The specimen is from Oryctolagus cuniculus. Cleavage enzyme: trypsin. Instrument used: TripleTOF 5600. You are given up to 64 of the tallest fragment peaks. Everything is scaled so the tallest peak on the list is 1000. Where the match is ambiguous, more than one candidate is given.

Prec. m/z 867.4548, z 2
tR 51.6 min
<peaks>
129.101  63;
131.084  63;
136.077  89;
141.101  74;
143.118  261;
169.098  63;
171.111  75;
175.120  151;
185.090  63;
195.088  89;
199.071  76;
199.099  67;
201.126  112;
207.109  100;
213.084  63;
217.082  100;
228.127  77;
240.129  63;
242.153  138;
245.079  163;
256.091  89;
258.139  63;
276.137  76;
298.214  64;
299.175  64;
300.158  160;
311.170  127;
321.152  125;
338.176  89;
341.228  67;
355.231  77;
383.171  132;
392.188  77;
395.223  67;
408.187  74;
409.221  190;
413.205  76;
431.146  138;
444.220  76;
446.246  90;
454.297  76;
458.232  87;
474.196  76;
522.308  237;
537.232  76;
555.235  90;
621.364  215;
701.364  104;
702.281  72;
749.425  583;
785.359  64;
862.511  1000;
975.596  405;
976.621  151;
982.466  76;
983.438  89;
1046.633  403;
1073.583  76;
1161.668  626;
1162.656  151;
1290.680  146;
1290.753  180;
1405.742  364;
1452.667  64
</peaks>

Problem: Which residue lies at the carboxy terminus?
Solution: Arginine, R.

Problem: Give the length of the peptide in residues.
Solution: 16 residues long.

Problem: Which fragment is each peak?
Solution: 136.077 is imm. Y | 143.118 is a(2) | 171.111 is b(2) | 175.120 is y(1) | 199.071 is internal-TD-H2O | 217.082 is internal-TD | 298.214 is internal-AII | 311.170 is b(4)-H2O | 321.152 is y(2)-NH3 | 338.176 is y(2) | 355.231 is internal-IIQ | 392.188 is y(3)-NH3 | 409.221 is y(3) | 454.297 is internal-IIQV | 522.308 is y(4) | 555.235 is b(6)-H2O | 621.364 is y(5) | 749.425 is y(6) | 862.511 is y(7) | 975.596 is y(8) | 1046.633 is y(9) | 1161.668 is y(10) | 1290.680 is y(11) | 1405.742 is y(12)

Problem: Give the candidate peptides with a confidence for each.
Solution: GLGTDEDAIIQVLAYR, near certain, 99%

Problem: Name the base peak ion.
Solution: Peak m/z 862.511 -> y(7): the last 7 residues (IQVLAYR), charge 1+.

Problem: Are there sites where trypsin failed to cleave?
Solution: No, none.

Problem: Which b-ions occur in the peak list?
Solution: b2.

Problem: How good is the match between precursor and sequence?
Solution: The theoretical m/z is 867.4571, which gives an error of -2.6 ppm.